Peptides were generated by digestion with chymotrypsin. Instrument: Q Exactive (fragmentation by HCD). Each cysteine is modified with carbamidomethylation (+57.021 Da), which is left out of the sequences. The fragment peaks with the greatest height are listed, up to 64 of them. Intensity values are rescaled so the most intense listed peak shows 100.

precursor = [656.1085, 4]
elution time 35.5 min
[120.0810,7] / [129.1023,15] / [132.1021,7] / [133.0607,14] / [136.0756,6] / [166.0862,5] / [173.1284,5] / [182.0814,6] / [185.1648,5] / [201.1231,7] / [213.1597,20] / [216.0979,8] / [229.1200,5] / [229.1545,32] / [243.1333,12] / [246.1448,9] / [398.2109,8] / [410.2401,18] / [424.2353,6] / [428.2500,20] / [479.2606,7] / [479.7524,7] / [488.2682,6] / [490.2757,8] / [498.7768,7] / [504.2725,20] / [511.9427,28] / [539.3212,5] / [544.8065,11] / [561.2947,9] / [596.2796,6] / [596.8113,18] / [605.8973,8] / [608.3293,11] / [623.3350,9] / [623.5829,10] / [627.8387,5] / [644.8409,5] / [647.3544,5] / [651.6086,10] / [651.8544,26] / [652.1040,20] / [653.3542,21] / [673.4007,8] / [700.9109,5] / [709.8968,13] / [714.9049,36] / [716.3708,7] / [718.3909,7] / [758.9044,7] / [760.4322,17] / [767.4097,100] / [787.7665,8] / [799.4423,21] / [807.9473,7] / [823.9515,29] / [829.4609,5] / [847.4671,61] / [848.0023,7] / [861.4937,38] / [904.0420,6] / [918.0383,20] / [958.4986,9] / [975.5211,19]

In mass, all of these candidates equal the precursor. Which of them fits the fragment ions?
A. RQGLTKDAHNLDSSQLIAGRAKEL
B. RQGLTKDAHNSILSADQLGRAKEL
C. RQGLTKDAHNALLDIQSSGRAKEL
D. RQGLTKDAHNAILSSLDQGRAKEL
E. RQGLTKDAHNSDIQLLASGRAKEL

Chosen: C (RQGLTKDAHNALLDIQSSGRAKEL).

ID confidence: very high, 99%
Ions assigned:
ion	m/z
y1	132.1021
y6	673.4007
y7	760.4322
y8	847.4671
y8^2	424.2353
y9	975.5211
y9^2	488.2682
y10^2	544.8065
y15^2	807.9473
y17^3	608.3293
b7	799.4423
b9^2	504.2725
b10^2	561.2947
b11^2	596.8113
b11^3	398.2109
b12^2	653.3542
b13^2	709.8968
b14^2	767.4097
b14^3	511.9427
b15^2	823.9515
b22^3	787.7665
y2-18	243.1333
y9-17	958.4986
y9-18^2	479.2606
y9-17^2	479.7524
b12-17^2	644.8409
b14-17^2	758.9044
parent-18^4	651.6086
parent-17^4	651.8544
int. LD-28	201.1231
int. QS	216.0979
int. LD	229.1200
parent-17^4 iso1	652.1040